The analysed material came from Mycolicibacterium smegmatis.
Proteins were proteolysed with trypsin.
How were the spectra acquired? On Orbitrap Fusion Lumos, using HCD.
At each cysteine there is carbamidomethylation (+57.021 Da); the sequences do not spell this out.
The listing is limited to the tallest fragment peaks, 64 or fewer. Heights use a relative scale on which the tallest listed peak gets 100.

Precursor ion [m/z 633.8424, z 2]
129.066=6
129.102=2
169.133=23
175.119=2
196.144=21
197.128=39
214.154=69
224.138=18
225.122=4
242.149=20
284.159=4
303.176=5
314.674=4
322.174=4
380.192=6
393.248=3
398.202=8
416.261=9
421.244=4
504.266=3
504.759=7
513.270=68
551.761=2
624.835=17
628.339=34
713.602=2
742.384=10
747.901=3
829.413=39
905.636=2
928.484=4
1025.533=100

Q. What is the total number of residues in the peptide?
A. The peptide has 12 residues.

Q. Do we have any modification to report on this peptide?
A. No modifications to list.

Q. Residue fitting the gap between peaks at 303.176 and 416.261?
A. Gap: 113.085 | Match: leucine or isoleucine (L/I) | Residue mass: 113.084

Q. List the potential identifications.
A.
1. QIPVSNPDLAGR (high)

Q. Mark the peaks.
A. y10 at 1025.53; a2 at 214.15; y10²⁺ at 513.27; y8 at 829.41; PV internal at 197.13; y6 at 628.34; PV-CO internal at 169.13; b2 at 242.15; b2-H2O at 224.14; prec-H2O²⁺ at 624.84; y7 at 742.38; y4 at 416.26; PVSN internal at 398.20; y10-NH3²⁺ at 504.76; AG internal at 129.07; y3 at 303.18; b3-NH3 at 322.17; y6²⁺ at 314.67; y9 at 928.48; b2-NH3 at 225.12; PVS internal at 284.16; b4-NH3 at 421.24; y10-H2O²⁺ at 504.27; y1 at 175.12